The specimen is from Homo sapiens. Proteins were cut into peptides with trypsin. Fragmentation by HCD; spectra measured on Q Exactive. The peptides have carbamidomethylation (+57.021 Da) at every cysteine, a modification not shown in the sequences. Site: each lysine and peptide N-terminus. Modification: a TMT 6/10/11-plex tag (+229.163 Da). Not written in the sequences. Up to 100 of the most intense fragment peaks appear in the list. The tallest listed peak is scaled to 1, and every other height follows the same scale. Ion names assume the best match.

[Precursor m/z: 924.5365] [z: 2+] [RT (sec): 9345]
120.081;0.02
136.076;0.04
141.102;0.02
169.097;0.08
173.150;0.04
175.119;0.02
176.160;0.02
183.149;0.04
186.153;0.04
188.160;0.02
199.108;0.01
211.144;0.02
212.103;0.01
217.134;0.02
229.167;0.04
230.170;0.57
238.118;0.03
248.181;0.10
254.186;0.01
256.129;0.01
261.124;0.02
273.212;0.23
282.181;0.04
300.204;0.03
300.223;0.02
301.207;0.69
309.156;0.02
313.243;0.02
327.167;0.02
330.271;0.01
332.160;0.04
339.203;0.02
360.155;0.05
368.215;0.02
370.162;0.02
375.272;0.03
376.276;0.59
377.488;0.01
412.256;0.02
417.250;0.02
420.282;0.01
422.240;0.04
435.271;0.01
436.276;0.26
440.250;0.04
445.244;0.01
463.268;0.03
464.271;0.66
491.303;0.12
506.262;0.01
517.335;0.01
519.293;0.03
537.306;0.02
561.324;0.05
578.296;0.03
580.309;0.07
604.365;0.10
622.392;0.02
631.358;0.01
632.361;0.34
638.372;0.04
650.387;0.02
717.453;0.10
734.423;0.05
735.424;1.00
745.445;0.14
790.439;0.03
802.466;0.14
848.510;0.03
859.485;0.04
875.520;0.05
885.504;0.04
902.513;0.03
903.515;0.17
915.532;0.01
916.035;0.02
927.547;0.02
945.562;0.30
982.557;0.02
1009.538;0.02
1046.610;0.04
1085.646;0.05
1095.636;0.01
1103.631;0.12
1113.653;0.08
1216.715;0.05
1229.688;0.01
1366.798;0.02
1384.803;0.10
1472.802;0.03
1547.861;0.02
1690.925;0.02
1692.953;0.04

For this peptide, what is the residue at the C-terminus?
K, that is, lysine.

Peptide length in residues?
The peptide is 13 residues long.

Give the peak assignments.
  376.276 y1 +K
  491.303 y2 +D
  638.372 y3 +F
  735.424 y4 +P
  848.510 y5 +I
  945.562 y6 +P
  1046.610 y7 +T
  1103.631 y8 +G
  1216.715 y9 +I
  1384.803 y11 +PA
  1547.861 y12 +Y
  301.207 b1 +A
  464.271 b2 +Y
  561.324 b3 +P
  632.361 b4 +A
  745.445 b5 +I
  802.466 b6 +G
  903.515 b7 +T
  1113.653 b9 +PI
  1472.802 b12 +PFD
  927.547 y6-18
  1366.798 y11-18
  885.504 b7-18
  982.557 b8-18
  1095.636 b9-18
  273.212 a1
  436.276 a2
  604.365 a4
  717.453 a5
  875.520 a7
  915.532 precursor-18^2+
  141.102 int PA-28
  169.097 int PA
  183.149 int PI-28
  199.108 int TP
  211.144 int PI
  238.118 int GTP-18
  256.129 int GTP
  261.124 int YP
  282.181 int PAI
  332.160 int YPA
  339.203 int PAIG
  360.155 int PFD
  440.250 int PAIGT
  445.244 int YPAI
  537.306 int PAIGTP
  120.081 immonium F
  136.076 immonium Y
  230.170 tag ion
  916.035 precursor-18^2+ isotope

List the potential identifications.
AYPAIGTPIPFDK
Match confidence: 99%